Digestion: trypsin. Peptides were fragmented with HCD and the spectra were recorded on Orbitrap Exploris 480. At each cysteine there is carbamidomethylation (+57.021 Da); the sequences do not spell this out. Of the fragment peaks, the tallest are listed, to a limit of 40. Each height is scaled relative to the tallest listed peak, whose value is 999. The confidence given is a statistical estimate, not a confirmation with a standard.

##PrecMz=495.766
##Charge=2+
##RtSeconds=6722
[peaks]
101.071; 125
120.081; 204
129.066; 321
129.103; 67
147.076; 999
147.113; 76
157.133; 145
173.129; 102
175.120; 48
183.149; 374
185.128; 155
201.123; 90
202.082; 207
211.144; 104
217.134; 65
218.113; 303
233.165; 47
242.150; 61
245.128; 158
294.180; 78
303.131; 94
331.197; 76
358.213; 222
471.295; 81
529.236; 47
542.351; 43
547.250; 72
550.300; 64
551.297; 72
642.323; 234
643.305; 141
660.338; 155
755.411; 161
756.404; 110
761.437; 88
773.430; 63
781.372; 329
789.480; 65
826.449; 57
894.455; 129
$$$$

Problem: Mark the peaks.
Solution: {"147.08": "y2 +GA", "218.11": "y3 +A", "331.20": "y4 +L", "202.08": "b2 +SN", "303.13": "b3 +T", "547.25": "b5 +PF", "660.34": "b6 +L", "129.07": "y2-H2O", "529.24": "b5-H2O", "642.32": "b6-H2O", "643.31": "b6-NH3", "755.41": "b7-H2O", "826.45": "b8-H2O", "157.13": "internal LA-CO", "185.13": "internal LA", "217.13": "internal PF-CO", "242.15": "internal LAG", "245.13": "internal PF", "358.21": "internal PFL", "471.30": "internal PFLL", "120.08": "imm F"}

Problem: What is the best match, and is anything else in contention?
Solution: SNTPFLLAGA
Confidence: 0.99
Also possible: nothing close

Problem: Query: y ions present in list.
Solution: y2, y3 and y4.

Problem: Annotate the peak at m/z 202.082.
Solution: m/z: 202.082 | Ion: b2 | Description: the first 2 residues (SN), charge 1+

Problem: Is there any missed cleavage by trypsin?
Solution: No missed cleavages.

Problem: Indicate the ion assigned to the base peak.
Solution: The peak at m/z 147.076 comes from y2, that is, the last 2 residues (GA), charge 1+.